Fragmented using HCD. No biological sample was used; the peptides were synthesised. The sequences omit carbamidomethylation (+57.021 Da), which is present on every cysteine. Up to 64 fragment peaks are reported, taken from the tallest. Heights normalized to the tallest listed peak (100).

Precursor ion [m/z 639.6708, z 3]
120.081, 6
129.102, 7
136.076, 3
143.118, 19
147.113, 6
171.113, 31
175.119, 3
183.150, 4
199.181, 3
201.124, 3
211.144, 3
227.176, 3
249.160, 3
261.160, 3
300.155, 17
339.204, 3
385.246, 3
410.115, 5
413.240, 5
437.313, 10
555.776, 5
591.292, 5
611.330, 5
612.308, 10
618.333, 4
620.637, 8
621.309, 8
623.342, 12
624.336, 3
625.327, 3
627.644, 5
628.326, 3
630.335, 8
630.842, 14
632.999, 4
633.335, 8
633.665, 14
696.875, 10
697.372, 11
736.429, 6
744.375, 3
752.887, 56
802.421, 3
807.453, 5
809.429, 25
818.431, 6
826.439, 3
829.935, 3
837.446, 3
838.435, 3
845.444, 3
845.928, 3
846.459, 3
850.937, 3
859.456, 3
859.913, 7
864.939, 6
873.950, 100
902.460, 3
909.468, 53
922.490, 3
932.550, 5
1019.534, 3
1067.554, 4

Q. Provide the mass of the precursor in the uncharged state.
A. Mass (neutral) 1915.991 Da, computed as (m/z − 1.00728) × 3.

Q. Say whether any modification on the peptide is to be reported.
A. None.

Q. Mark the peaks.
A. 147.113 [y_1+ +K]; 623.342 [y_5+]; 736.429 [y_6+ +L]; 922.490 [y_8+ +DA]; 752.887 [y_13++]; 809.429 [y_14++ +L]; 873.950 [y_15++ +E]; 909.468 [y_16++ +A]; 171.113 [b_2+ +VA]; 300.155 [b_3+ +E]; 413.240 [b_4+ +L]; 555.776 [b_10++]; 591.292 [b_11++ +A]; 129.102 [y_1-H2O+]; 744.375 [y_13-NH3++]; 864.939 [y_15-H2O++]; 143.118 [a_2+]; 385.246 [a_4+]; 633.665 [prec-H2O+++]; 183.150 [LP-CO internal]; 211.144 [LP internal]; 136.076 [Imm-Y]

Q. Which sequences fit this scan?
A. VAELPREEADALYEALK (very strong)

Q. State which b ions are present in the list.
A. b2, b3, b4, b10 and b11.

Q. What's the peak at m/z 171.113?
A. Assignment for m/z 171.113: b_2+, i.e. the first 2 residues (VA), charge 1+.

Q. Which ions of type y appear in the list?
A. y1, y5, y6, y8, y13, y14, y15 and y16.

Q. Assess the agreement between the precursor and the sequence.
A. +0.8 ppm, based on a calculated m/z of 639.6703.